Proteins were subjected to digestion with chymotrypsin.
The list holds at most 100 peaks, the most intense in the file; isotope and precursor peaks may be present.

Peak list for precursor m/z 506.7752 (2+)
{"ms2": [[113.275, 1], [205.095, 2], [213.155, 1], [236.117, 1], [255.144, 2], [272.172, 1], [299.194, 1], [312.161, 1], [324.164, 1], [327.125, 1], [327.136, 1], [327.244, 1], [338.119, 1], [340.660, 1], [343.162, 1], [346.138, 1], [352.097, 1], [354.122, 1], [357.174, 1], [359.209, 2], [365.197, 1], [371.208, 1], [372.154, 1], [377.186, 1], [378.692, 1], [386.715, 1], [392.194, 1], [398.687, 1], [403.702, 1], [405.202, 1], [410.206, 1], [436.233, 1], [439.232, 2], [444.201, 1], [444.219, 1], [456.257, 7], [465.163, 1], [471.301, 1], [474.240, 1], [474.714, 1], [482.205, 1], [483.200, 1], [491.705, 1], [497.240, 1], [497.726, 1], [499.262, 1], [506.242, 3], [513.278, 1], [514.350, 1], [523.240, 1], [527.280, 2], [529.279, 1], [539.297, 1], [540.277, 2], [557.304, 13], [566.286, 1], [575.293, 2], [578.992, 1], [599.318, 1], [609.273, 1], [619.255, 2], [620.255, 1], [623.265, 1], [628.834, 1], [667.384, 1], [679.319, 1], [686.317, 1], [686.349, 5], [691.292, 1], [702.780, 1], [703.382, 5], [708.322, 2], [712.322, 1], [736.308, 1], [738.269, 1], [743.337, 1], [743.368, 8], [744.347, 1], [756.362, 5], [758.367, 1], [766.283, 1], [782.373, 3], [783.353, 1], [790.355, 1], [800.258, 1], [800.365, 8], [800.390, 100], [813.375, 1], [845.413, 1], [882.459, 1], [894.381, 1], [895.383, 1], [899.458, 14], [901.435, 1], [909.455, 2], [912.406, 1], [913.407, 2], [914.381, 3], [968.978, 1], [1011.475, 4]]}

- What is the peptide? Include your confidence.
  LVGGETPSPR
Confidence: 99%
Runners-up: none close

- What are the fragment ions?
  272.172 y2
359.209 y3
456.257 y4
686.349 y6
743.368 y7
800.390 y8
899.458 y9
255.144 y2-NH3
439.232 y4-NH3
539.297 y5-H2O
540.277 y5-NH3
782.373 y8-H2O
343.162 internal VGGE